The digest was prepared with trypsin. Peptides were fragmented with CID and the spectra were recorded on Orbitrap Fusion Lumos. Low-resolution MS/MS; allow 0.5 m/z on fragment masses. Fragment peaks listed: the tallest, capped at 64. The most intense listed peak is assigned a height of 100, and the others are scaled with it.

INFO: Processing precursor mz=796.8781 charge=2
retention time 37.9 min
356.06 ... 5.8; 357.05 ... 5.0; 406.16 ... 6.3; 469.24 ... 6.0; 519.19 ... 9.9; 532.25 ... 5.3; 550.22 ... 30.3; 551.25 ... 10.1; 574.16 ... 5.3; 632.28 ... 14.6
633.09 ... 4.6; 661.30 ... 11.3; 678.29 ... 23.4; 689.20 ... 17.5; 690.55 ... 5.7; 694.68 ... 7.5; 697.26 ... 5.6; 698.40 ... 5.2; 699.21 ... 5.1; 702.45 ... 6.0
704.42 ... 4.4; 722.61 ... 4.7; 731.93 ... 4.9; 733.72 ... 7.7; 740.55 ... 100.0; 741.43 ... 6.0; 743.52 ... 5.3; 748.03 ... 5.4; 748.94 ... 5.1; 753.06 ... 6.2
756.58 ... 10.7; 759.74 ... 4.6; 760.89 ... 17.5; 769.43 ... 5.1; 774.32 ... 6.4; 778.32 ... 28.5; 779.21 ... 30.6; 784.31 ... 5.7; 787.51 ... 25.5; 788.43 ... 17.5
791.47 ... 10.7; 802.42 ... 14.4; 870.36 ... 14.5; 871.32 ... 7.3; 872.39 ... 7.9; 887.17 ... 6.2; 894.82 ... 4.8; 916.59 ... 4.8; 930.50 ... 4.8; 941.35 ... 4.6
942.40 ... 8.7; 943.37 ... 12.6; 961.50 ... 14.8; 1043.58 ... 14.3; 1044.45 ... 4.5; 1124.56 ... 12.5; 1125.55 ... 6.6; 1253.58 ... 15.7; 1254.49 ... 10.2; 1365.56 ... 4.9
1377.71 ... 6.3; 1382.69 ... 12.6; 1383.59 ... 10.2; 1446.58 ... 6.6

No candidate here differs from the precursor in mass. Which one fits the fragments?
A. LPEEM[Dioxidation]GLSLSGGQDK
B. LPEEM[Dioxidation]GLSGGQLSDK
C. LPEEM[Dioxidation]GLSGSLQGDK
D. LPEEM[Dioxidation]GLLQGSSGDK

The answer is LPEEM[Dioxidation]GLLQGSSGDK, option D.

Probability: 90%
Ion assignments:
- 406.16: y4
- 469.24: b4
- 532.25: y6-H2O
- 550.22: y6
- 551.25: y6 13C
- 632.28: b5
- 633.09: b5 13C
- 661.30: a6 or y7-NH3
- 678.29: y7
- 689.20: b6
- 740.55: y14²⁺
- 784.31: b7-H2O
- 791.47: y8
- 802.42: b7
- 961.50: y10
- 1043.58: b9
- 1044.45: b9 13C
- 1124.56: y11
- 1125.55: y11 13C
- 1253.58: y12
- 1254.49: y12 13C
- 1365.56: y13-NH3
- 1382.69: y13
- 1383.59: y13 13C
- 1446.58: b14